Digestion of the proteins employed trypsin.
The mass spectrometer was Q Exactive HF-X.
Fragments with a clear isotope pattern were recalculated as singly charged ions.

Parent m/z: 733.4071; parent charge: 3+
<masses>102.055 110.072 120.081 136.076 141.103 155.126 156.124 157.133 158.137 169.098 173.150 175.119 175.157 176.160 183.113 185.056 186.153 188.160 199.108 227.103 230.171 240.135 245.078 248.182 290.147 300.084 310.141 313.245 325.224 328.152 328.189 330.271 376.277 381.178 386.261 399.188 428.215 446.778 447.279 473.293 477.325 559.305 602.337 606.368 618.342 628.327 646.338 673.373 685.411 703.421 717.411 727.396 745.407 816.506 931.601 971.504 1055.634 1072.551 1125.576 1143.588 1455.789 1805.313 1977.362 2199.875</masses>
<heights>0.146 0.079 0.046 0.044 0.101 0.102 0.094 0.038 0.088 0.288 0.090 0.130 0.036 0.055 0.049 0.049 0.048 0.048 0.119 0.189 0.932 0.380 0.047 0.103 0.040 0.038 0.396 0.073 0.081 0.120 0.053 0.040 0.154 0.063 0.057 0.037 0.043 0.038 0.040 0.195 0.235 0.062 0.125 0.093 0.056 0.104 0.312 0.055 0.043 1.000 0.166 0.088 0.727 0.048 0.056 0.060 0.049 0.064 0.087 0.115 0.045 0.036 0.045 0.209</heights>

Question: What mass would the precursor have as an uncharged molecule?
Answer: 2197.199 Da; that is (m/z − 1.00728) times 3.

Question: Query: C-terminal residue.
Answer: Lysine (K)

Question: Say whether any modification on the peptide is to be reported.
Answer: Yes, a TMT 6/10/11-plex tag on the N-terminus and a TMT 6/10/11-plex tag on K17.

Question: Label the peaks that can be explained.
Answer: 376.28 = y1 | 477.33 = y2 | 606.37 = y3 | 703.42 = y4 | 816.51 = y5 | 1055.63 = y8 | 559.31 = b3 | 646.34 = b4 | 745.41 = b5 | 971.50 = b7 | 1072.55 = b8 | 1143.59 = b9 | 685.41 = y4-H2O | 628.33 = b4-H2O | 1125.58 = b9-H2O | 618.34 = a4 | 717.41 = a5 | 240.14 = internal APA | 310.14 = internal PET-H2O | 328.15 = internal PET | 399.19 = internal PETA | 102.06 = immonium E | 230.17 = cleaved tag

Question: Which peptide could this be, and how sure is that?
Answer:
- (+229.16)-NTNSVPETAPAAIPETK(+229.16) [confident, 99%]

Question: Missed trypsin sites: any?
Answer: Missed cleavages: none.

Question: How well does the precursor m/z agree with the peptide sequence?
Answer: m/z calculated: 733.4071. Resulting error: -0.1 ppm.